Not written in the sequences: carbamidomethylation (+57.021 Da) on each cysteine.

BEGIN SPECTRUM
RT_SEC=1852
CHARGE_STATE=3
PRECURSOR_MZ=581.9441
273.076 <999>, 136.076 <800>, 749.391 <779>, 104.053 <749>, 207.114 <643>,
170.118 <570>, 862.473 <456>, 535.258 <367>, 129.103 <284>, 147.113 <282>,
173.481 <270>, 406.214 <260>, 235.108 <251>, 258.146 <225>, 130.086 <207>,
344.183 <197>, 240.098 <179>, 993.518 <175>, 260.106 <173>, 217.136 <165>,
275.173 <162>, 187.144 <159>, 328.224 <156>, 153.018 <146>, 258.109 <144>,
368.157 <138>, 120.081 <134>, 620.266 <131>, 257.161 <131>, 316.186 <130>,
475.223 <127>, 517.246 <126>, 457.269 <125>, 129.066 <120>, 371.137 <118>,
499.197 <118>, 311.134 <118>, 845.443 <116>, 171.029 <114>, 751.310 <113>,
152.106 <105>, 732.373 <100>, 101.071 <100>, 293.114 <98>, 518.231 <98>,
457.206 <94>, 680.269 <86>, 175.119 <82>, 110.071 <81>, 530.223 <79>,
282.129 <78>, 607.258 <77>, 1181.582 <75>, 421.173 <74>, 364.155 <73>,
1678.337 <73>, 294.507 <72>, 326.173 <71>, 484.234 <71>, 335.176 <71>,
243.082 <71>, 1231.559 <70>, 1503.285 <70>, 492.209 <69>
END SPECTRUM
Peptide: AYEQAGMMLK(hib)EMQK
Assignment confidence: 90%
Mods: hydroxyisobutyrylation on K10
Molecular formula: C74H122N18O24S3
Calculated monoisotopic mass: 1742.8041 Da
Precursor error: +3.6 ppm
Bond coverage: 12 of 13
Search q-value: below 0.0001
Residues whose order the peaks leave open: A1-Y2
Fragment ions: Imm-Q = 101.071, Imm-M = 104.053, internal-AG = 129.066, y1-H2O = 129.103, y1-NH3 = 130.086, Imm-Y = 136.076, y1 = 147.113, a2 = 207.114, b2 = 235.108, internal-EQ-H2O = 240.098, y2-H2O = 257.161, internal-EQ = 258.109, y2-NH3 = 258.146, internal-MQ = 260.106, y2 = 275.173, internal-YE = 293.114, internal-K(hib)E-CO = 316.186, internal-K(hib)E-H2O = 326.173, internal-LK(hib) = 328.224, internal-K(hib)E = 344.183, b3 = 364.155, y3 = 406.214, internal-YEQ = 421.173, internal-LK(hib)E = 457.269, internal-K(hib)EM = 475.223, b4 = 492.209, y4-H2O = 517.246, y4-NH3 = 518.231, y4 = 535.258, b6 = 620.266, y5-NH3 = 732.373, y5 = 749.391, b7 = 751.310, y6-NH3 = 845.443, y6 = 862.473, y7 = 993.518, y9 = 1181.582

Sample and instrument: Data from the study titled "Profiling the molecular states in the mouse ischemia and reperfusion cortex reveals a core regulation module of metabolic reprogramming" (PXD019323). The sample originates from Mus musculus. The study examines how lactate accumulating during the ischemia stage of ischemic stroke affects brain injury through protein lysine lactylation. Label-free proteome and lactylproteome profiling compared mouse ischemic cortex from sham mice, mice after 6 h ischemia, and mice after 1.5 h ischemia plus 24 h reperfusion, with three replicates per group. Protease: trypsin. Acquisition: HCD on Q Exactive Plus.